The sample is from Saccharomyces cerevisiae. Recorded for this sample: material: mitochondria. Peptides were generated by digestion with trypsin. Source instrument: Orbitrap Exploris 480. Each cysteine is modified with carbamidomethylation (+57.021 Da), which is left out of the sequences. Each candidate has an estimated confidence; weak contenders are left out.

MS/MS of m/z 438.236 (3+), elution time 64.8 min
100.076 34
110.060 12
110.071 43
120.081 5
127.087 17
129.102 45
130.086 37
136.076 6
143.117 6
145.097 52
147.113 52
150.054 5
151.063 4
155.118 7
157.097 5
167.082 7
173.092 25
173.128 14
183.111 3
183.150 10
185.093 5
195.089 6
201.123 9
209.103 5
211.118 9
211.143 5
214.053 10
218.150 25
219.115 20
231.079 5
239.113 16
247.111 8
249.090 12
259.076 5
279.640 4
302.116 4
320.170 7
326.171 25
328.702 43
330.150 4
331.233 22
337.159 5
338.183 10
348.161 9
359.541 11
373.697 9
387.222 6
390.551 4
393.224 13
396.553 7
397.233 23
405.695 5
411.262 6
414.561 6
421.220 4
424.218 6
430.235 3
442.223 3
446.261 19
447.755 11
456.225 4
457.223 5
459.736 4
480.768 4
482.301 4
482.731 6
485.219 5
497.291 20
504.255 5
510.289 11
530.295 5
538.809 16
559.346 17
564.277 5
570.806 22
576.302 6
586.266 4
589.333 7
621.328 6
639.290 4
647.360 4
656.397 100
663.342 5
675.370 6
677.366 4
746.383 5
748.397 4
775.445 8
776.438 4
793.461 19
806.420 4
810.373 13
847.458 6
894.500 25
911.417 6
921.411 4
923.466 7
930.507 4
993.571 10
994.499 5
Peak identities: 147.113 is y1 | 218.150 is y2 | 331.233 is y3 | 446.261 is y4 | 559.346 is y5 | 656.397 is y6 | 328.702 is y6^2 | 793.461 is y7 | 397.233 is y7^2 | 894.500 is y8 | 447.755 is y8^2 | 993.571 is y9 | 497.291 is y9^2 | 570.806 is y10^2 | 621.328 is y11^2 | 173.092 is b2 | 129.102 is y1-18 | 130.086 is y1-17 | 201.123 is y2-17 | 775.445 is y7-18 | 538.809 is y10-64^2 | 589.333 is y11-64^2 | 302.116 is b3-18 | 639.290 is b6-18 | 482.731 is b9-18^2 | 145.097 is a2 | 183.150 is int. PL-28 | 211.118 is int. TH-28 | 211.143 is int. PL | 219.115 is int. M(+15.99)V-28 | 231.079 is int. TM(+15.99)-18 | 239.113 is int. TH | 247.111 is int. M(+15.99)V | 249.090 is int. TM(+15.99) | 320.170 is int. VTH-18 | 326.171 is int. PLD | 330.150 is int. TM(+15.99)V-18 | 338.183 is int. VTH | 348.161 is int. TM(+15.99)V | 485.219 is int. M(+15.99)VTH | 510.289 is int. PLDLA | 110.071 is immonium H
Top candidate: ATM(+15.99)VTHPLDLAK
Conf.: very strong
PTMs: oxidation on M3
Monoisotopic mass: 1311.6857 Da
Intensity explained: 69%
Bonds covered: 11 of 11
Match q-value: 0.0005
Observed mass: 1311.686 Da
Cleavage: one end was not made by the enzyme
Order taken from the database: none